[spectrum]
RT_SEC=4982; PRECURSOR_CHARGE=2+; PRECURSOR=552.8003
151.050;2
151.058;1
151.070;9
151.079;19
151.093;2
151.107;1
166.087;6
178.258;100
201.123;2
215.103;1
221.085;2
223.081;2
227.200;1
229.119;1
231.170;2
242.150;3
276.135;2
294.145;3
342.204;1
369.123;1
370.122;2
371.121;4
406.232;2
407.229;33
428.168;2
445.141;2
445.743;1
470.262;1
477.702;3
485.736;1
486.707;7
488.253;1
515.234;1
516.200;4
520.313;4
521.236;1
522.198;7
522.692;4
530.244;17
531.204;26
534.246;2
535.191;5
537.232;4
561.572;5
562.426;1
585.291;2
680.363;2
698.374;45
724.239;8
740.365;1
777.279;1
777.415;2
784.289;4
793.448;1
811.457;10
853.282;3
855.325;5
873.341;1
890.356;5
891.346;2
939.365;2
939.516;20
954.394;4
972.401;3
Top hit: EVVQEILQF 0.65; VAEDLGLLQF 0.30
Interpreted peaks for the leading candidate:
m/z 166.087: y1
m/z 201.123: a2
m/z 229.119: b2
m/z 276.135: y2-H2O
m/z 294.145: y2
m/z 407.229: y3
m/z 470.262: int VQEI
m/z 520.313: y4
m/z 585.291: b5
m/z 680.363: b6-H2O
m/z 698.374: b6
m/z 777.415: y6
m/z 793.448: b7-H2O
m/z 811.457: b7
m/z 939.516: b8

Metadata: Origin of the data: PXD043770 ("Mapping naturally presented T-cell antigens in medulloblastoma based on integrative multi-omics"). Organism(s): Homo sapiens. Digestion protocol: none (no protease). Spectra from Orbitrap Fusion Lumos, fragmentation method CID.